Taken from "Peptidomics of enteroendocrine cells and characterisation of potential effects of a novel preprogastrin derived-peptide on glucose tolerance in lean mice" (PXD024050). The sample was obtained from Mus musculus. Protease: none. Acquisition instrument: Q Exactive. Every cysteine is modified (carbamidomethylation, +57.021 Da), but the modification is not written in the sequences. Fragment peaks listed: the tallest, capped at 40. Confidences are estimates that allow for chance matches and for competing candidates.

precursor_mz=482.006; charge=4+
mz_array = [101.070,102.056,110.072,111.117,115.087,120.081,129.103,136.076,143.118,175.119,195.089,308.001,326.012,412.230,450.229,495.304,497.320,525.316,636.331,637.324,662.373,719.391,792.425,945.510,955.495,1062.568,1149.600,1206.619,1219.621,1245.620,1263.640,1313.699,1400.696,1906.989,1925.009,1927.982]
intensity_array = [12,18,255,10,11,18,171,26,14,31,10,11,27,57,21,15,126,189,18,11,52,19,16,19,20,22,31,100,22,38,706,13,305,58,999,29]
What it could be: {"RAPSIHGGSGGRGVSVSSTR": "99%"}
Modified residues: none | Chemical formula: C77H133N31O27 | Share of listed intensity explained: 86% | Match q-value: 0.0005 | Source protein: Keratin, type I cytoskeletal 19 (Krt19, P19001) | Residues: 32-51 | Order not shown by the fragments: R1-S4, G10-R12, G13-V14, S15-V16, S17-T19
Assigned peaks:
immonium H	110.072
y1+	175.119
int. HG	195.089
b4+	412.230
y4+	450.229
a5+	497.320
b5+	525.316
y6+	636.331
b6+	662.373
b7+	719.391
y8+	792.425
y11+	1062.568
y12+	1149.600
y13+	1206.619
y14-H2O+	1245.620
y14+	1263.640
y15+	1400.696
prec+	1925.009